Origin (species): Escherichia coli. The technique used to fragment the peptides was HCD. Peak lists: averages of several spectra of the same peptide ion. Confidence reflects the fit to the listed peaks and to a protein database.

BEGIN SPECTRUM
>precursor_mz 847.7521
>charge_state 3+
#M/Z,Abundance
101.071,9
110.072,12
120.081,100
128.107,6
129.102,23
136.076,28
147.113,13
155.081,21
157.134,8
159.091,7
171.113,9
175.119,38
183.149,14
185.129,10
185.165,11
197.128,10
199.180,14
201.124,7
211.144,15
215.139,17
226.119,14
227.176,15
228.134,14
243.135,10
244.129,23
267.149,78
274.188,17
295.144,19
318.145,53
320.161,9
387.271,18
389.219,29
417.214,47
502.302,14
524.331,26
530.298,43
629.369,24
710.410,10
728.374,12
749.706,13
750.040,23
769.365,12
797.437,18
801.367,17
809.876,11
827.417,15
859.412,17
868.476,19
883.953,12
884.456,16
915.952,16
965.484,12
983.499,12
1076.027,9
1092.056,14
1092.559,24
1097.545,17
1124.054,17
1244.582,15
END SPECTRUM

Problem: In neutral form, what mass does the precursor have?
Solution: It comes to 2540.234 Da, via (m/z − 1.00728) × 3.

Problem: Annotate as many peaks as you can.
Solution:
- y1+, 175.119
- y2+, 274.188
- y3+, 387.271
- y4+, 524.331
- y5+, 710.410
- y6+, 797.437
- y7+, 868.476
- y8+, 983.499
- y9+, 1097.545
- y10+, 1244.582
- y13++, 809.876
- y14++, 859.412
- y15++, 915.952
- y16++, 965.484
- y19++, 1124.054
- y19+++, 749.706
- b2+, 295.144
- y13-NH3++, 801.367
- y14-CH4SO++, 827.417
- y15-CH4SO++, 883.953
- y19-CH4SO++, 1092.056
- a2+, 267.149
- int. PG, 155.081
- int. VQ, 228.134
- int. PGY, 318.145
- int. GYV, 320.161
- int. PGYV, 417.214
- int. PGYVL, 530.298
- int. PGYVLV, 629.369
- Imm-Q, 101.071
- Imm-H, 110.072
- Imm-F, 120.081
- Imm-Y, 136.076
- Imm-W, 159.091
- y19+++ isotope, 750.040
- y15-CH4SO++ isotope, 884.456
- y19-CH4SO++ isotope, 1092.559

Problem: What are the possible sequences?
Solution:
1. FFPGYVLVQM(+15.99)VM(+15.99)NDASWHLVR	0.99